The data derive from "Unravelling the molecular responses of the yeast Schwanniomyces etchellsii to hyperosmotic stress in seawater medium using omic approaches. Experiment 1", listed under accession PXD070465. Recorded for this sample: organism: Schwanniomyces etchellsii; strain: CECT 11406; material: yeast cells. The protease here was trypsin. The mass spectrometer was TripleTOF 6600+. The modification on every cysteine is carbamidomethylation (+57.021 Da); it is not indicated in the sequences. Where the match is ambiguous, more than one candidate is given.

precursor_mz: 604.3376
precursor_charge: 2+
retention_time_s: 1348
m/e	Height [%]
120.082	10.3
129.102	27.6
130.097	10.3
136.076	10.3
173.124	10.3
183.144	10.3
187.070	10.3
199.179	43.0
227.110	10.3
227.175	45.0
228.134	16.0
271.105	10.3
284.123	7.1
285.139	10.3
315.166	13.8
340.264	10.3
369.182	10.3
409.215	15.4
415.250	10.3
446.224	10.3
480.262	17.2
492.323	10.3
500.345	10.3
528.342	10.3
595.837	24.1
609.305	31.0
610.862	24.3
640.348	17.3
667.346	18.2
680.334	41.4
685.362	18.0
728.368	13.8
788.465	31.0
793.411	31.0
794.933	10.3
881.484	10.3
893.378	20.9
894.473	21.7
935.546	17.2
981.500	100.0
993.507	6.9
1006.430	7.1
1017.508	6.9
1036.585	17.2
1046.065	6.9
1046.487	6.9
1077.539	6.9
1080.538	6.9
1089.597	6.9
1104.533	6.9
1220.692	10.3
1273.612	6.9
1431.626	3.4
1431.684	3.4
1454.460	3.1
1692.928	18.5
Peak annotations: {"y9": 981.50, "b2": 227.18, "a2": 199.18, "y6": 680.33, "y5": 609.31, "y7": 793.41, "y8": 894.47, "y4": 480.26, "y3": 409.22, "Y immonium": 136.08, "b4": 415.25, "a5": 500.35, "b5": 528.34, "y10-NH3": 1077.54}
Call: LLSTLAEAYAR
Probability: 99%
Formula: C54H90N14O17
Calculated mass: 1206.6608 Da
Intensity explained: 43%
Residues whose order the peaks leave open: Y9-R11